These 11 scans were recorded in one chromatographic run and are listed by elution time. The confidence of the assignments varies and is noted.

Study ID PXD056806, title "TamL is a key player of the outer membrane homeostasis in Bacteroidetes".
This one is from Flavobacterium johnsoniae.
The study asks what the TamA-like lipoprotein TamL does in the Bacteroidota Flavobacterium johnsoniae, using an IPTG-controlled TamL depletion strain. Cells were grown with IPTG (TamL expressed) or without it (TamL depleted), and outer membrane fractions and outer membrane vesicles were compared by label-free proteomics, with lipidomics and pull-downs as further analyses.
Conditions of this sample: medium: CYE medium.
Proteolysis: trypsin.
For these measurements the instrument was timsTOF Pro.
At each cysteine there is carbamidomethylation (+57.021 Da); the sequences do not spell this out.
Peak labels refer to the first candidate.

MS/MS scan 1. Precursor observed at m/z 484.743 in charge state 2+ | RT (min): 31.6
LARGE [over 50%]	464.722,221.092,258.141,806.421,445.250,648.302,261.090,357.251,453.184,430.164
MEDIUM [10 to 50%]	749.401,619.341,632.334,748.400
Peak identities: 619.341 [y5] | 748.400 [y6] | 221.092 [b2] | 258.141 [y2-H2O]
Candidate peptides:
* YGEMLVEK, fairly high
Bond coverage: 2 of 7

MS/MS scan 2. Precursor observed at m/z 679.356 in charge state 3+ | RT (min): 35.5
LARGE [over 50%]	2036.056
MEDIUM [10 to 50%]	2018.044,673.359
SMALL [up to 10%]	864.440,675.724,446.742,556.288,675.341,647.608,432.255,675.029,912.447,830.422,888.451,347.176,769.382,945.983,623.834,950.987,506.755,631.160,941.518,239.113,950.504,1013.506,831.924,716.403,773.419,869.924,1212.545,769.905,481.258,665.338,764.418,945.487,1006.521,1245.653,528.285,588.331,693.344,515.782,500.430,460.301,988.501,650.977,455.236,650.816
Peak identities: 588.331 [y5] | 716.403 [y6] | 773.419 [y7] | 515.782 [y9++] | 239.113 [b2] | 556.288 [b5] | 693.344 [b6] | 347.176 [b6++] | 1006.521 [b9] | 888.451 [b16++] | 945.487 [b17++] | 481.258 [b4-H2O] | 675.341 [b6-H2O] | 988.501 [b9-H2O] | 1245.653 [b11-H2O] | 830.422 [b15-NH3++] | 673.359 [p-H2O+++] | 2036.056 [p] | 945.983 [b17++ 13C]
Candidate peptides:
* HTIFGHVVDEKGQEVVNK, high
Bond coverage: 9 of 17

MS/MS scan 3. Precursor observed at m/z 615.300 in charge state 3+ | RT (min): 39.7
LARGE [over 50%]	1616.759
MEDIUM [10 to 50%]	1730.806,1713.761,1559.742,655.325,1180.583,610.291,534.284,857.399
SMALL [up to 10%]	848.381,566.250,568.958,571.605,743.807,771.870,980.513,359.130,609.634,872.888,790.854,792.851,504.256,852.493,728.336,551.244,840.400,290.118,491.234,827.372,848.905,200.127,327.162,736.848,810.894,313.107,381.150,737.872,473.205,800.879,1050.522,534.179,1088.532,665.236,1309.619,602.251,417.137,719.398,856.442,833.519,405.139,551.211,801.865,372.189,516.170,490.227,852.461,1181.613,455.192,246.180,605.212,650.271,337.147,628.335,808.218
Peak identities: 246.180 [y2] | 1180.583 [y10] | 1309.619 [y11] | 655.325 [y11++] | 736.848 [y12++] | 1559.742 [y13] | 1616.759 [y14] | 1730.806 [y15] | 372.189 [b4] | 728.336 [y12-NH3++] | 771.870 [y13-NH3++] | 1713.761 [y15-NH3] | 857.399 [y15-NH3++] | 790.854 [b14-H2O++] | 840.400 [b15-H2O++] | 609.634 [p-NH3+++]
Candidate peptides:
* INGSYENSESFRDVVK, fairly high
Bond coverage: 7 of 15

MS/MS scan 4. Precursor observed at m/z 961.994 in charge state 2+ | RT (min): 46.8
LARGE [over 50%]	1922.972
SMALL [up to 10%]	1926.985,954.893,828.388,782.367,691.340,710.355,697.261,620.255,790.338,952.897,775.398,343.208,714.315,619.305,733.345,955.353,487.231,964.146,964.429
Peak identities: 710.355 [y13++] | 619.305 [b5] | 714.315 [y7-H2O] | 828.388 [y8-NH3] | 1922.972 [p]
Candidate peptides:
* LFDKDAYKPLPMGDGQK, low

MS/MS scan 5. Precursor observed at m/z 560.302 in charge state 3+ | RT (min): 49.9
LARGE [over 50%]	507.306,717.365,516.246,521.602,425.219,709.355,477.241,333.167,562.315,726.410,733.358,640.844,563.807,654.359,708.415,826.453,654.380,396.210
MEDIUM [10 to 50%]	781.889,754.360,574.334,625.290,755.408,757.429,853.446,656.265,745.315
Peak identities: 507.306 [y4] | 654.380 [y5] | 755.408 [y6] | 826.453 [y7] | 640.844 [y11++] | 853.446 [b8] | 717.365 [y13-H2O++] | 781.889 [y14-NH3++]
Candidate peptides:
* VKNGPLDEATFFGKR, fairly high
Bond coverage: 5 of 14

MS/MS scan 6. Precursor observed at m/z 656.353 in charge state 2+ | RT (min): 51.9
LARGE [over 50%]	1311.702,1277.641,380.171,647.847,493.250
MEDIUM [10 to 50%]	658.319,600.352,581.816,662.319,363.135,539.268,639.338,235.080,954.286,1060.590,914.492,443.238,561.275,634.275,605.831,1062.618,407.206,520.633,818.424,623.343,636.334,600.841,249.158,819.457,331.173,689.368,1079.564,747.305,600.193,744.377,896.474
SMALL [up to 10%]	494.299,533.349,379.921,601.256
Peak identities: 494.299 [y4] | 623.343 [y5] | 819.457 [y7] | 1060.590 [y9] | 380.171 [b3] | 493.250 [b4] | 689.368 [b6] | 818.424 [b7] | 235.080 [b2-NH3] | 363.135 [b3-NH3] | 647.847 [p-NH3++] | 1311.702 [p]
Candidate peptides:
* NHQIPVEIFSK, high
Bond coverage: 5 of 10

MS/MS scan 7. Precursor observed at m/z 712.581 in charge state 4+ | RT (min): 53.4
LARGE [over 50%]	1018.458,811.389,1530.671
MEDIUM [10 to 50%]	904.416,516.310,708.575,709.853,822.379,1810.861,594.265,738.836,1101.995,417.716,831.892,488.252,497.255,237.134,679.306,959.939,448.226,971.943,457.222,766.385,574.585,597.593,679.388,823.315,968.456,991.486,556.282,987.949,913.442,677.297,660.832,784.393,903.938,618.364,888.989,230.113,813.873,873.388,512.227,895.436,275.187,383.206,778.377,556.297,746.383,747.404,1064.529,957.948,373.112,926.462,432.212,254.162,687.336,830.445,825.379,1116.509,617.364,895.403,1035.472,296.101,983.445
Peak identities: 516.310 [y4] | 617.364 [y5] | 1035.472 [y8] | 1530.671 [y12] | 822.379 [y13++] | 1018.458 [y16++] | 679.306 [y16+++] | 254.162 [b2] | 383.206 [b3] | 497.255 [b4] | 913.442 [b8] | 457.222 [b8++] | 709.853 [b12++] | 778.377 [b13++] | 813.873 [y13-NH3++] | 895.403 [y14-NH3++] | 237.134 [b2-NH3] | 895.436 [b8-H2O] | 448.226 [b8-H2O++] | 594.265 [b10-NH3++] | 512.227 [ITHC internal]
Candidate peptides:
* RPENSEVTQYITHCPECETELVR, high
Bond coverage: 12 of 22

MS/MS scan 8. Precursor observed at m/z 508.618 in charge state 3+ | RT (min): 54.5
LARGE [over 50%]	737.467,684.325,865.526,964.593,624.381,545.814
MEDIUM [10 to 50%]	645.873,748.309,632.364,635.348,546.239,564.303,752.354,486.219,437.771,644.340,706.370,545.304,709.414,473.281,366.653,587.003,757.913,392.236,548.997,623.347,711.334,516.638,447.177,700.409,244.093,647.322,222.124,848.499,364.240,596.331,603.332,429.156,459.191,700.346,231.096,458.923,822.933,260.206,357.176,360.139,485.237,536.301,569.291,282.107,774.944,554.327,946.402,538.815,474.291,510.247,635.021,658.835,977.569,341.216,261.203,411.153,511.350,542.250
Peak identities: 624.381 [y5] | 737.467 [y6] | 865.526 [y7] | 964.593 [y8] | 848.499 [y7-NH3] | 474.291 [y8-NH3++] | 538.815 [y9-NH3++] | 603.332 [y10-NH3++] | 542.250 [b5-H2O] | 341.216 [VQI internal] | 357.176 [EVQ internal] | 360.139 [TEE internal] | 486.219 [EEVQ internal]
Candidate peptides:
* LSTEEVQINIIHK, fairly high
Bond coverage: 4 of 12

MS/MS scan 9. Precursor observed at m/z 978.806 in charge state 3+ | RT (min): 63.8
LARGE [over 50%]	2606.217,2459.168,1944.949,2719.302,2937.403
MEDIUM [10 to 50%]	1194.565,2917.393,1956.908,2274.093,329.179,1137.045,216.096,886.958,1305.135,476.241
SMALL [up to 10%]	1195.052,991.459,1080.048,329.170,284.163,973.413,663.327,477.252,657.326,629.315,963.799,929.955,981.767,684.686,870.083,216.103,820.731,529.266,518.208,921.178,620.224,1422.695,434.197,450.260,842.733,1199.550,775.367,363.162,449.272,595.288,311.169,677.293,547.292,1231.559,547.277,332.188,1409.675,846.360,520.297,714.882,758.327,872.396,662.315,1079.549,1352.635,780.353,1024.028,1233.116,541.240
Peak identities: 629.315 [y10++] | 1944.949 [y18] | 1079.549 [y20++] | 1137.045 [y21++] | 1194.565 [y22++] | 2459.168 [y23] | 2606.217 [y24] | 2719.302 [y25] | 216.096 [b2] | 329.179 [b3] | 547.292 [b5] | 662.315 [b6] | 311.169 [b3-H2O] | 973.413 [b9-NH3] | 1080.048 [y20++ 13C]
Candidate peptides:
* TNIFADDNVSSSNAALGTYASNNRLYR, fairly high
Bond coverage: 8 of 26

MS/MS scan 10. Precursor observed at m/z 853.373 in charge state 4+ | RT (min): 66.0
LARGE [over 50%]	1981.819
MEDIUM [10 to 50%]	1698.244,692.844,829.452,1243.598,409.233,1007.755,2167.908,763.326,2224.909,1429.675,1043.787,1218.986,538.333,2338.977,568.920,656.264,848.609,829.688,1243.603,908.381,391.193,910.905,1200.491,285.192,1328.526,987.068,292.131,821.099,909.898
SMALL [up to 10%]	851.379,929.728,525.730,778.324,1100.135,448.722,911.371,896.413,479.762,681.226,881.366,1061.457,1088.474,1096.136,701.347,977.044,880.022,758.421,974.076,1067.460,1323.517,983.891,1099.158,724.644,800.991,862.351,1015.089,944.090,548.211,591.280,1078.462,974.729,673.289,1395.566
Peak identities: 409.233 [y3] | 909.898 [y15++] | 1981.819 [y16] | 2167.908 [y17] | 2224.909 [y18] | 2338.977 [y19] | 285.192 [b3] | 538.333 [b6] | 758.421 [b8] | 829.452 [b9] | 1243.603 [b14] | 1429.675 [b15] | 1395.566 [b26++] | 778.324 [y13-NH3++] | 1218.986 [y20-NH3++] | 910.905 [b18-H2O++] | 1200.491 [b23-H2O++] | 292.131 [GYA internal]
Candidate peptides:
* KGVPGVGYAGADNGWYDMNCMSSDEQVIPHR, fairly high
Bond coverage: 11 of 30

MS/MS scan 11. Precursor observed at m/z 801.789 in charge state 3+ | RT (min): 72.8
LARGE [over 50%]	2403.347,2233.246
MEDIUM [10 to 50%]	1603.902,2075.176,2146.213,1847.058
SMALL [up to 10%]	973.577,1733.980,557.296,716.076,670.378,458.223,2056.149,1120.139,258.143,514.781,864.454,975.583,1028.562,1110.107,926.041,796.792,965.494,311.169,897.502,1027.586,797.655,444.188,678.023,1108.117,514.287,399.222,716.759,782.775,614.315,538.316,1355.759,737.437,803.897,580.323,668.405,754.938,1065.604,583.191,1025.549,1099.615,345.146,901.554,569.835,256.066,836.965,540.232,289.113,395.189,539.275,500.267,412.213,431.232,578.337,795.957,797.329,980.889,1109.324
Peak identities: 1027.586 [y9] | 514.287 [y9++] | 578.337 [y10++] | 1733.980 [y15] | 1847.058 [y16] | 973.577 [y17++] | 2075.176 [y18] | 2146.213 [y19] | 716.076 [y19+++] | 2233.246 [y20] | 258.143 [b3] | 458.223 [b5] | 557.296 [b6] | 670.378 [b7] | 897.502 [b9] | 737.437 [b14++] | 1108.117 [y20-H2O++] | 311.169 [b4-H2O] | 539.275 [b6-H2O] | 1120.139 [b21-H2O++] | 2403.347 [p]
Candidate peptides:
* GISAEVINIHTIKPLDEEAILK, fairly high
Bond coverage: 10 of 21